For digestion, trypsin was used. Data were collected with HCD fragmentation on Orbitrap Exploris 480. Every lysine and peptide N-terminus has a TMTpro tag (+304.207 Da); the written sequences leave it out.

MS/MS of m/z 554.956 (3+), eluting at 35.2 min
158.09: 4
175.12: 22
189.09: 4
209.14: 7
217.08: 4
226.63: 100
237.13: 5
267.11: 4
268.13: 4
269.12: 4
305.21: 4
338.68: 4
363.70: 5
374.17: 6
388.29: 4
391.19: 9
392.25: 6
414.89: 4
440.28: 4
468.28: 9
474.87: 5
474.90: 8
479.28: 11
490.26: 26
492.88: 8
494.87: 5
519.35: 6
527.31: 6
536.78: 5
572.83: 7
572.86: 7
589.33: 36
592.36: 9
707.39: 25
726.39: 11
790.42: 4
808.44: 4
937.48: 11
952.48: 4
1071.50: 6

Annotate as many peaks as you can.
[(175.12, "y1 +R"), (391.19, "y3 +SE"), (490.26, "y4 +V"), (589.33, "y5 +V"), (726.39, "y6 +H"), (363.70, "y6++"), (1071.50, "y9 +DTE"), (392.25, "b1 +S"), (479.28, "b2 +S"), (592.36, "b3 +I"), (707.39, "b4 +D"), (808.44, "b5 +T"), (937.48, "b6 +E"), (158.09, "y1-NH3"), (374.17, "y3-NH3"), (790.42, "b5-H2O"), (189.09, "internal DT-CO"), (209.14, "internal HV-CO"), (217.08, "internal DT"), (237.13, "internal HV"), (267.11, "internal EH"), (305.21, "cleaved tag")]

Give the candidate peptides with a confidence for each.
SSIDTEHVVSER
Match probability: 0.99
Also possible: none close